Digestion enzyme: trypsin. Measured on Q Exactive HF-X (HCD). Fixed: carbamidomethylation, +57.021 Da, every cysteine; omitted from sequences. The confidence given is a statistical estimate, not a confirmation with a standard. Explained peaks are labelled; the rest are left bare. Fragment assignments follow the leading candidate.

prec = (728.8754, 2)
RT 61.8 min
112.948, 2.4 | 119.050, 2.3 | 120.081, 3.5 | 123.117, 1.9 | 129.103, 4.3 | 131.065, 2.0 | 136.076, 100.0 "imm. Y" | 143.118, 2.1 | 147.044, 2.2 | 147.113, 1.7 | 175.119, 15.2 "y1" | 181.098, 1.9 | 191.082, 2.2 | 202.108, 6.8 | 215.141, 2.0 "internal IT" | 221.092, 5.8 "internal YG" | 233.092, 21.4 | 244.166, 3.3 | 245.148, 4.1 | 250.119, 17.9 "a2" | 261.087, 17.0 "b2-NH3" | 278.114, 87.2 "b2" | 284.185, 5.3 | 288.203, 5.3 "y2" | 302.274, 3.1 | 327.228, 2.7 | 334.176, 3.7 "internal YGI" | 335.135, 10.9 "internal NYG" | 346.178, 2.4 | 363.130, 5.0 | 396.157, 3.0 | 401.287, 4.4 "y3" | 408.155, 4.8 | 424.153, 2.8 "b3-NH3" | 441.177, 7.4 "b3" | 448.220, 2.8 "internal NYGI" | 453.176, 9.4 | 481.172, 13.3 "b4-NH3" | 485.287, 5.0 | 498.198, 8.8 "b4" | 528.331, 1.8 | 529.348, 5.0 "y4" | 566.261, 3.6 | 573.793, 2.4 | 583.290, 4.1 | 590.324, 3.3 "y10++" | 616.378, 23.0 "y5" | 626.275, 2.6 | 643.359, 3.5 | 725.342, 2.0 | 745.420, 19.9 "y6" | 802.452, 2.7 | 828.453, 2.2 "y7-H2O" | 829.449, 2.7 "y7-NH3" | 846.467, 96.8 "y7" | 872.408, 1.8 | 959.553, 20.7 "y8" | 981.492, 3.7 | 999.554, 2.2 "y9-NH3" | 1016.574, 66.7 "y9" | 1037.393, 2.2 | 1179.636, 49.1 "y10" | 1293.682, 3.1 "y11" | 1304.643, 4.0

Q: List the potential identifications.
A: YNYGITESQLLR [firm]

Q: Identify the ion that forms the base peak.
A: m/z 136.076 = imm. Y; the immonium ion of tyrosine.

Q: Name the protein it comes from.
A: Small ribosomal subunit protein uS4c (rps4, D1J700), residues 54 to 65.

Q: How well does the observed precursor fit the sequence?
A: Calculation gives m/z 728.8752, hence an error of +0.3 ppm.

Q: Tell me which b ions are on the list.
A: b2, b3 and b4.